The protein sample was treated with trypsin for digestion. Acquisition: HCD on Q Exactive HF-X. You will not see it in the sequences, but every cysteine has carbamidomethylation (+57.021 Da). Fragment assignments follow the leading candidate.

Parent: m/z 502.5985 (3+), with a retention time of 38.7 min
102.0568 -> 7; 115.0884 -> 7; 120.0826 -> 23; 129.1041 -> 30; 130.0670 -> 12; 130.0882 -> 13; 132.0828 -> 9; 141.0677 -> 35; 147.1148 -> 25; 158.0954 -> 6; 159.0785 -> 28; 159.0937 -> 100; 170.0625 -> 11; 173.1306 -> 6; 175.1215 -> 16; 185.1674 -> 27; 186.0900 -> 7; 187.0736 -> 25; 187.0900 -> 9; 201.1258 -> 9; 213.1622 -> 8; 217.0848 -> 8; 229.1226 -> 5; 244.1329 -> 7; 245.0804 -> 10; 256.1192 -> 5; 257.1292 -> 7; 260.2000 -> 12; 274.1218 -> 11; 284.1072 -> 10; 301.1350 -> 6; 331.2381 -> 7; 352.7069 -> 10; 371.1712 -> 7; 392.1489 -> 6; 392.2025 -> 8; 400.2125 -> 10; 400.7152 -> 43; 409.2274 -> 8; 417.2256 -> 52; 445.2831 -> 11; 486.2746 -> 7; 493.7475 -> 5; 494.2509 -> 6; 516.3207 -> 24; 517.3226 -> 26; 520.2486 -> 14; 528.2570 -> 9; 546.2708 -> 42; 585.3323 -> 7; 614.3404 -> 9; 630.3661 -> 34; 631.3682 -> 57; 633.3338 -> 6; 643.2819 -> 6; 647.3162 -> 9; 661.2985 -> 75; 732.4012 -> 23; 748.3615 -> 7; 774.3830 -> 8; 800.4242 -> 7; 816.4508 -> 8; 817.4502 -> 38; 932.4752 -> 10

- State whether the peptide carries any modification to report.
  No modifications to list.

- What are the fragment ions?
  y1 +R 175.1215
y4 +GNA 417.2256
y5 +E 546.2708
y6 +D 661.2985
y7 +L 774.3830
y11^2 647.3162
b2 +LV 213.1622
b5 +KDE 585.3323
b6 +F 732.4012
y1-NH3 158.0954
y5-H2O 528.2570
y6-H2O 643.2819
a2 185.1674
internal DEF 392.1489
internal KDEF 520.2486
E immonium 102.0568
F immonium 120.0826

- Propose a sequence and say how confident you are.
  LVKDEFLDEGNAR - 99%
Another precursor seems to contribute: ADWNANALK, 2+, precursor 501.76. Ions: y1 147.1148, b2 187.0736, y2 260.2000, y3 331.2381, y4 445.2831, y5 516.3207, y6 630.3661, y7 816.4508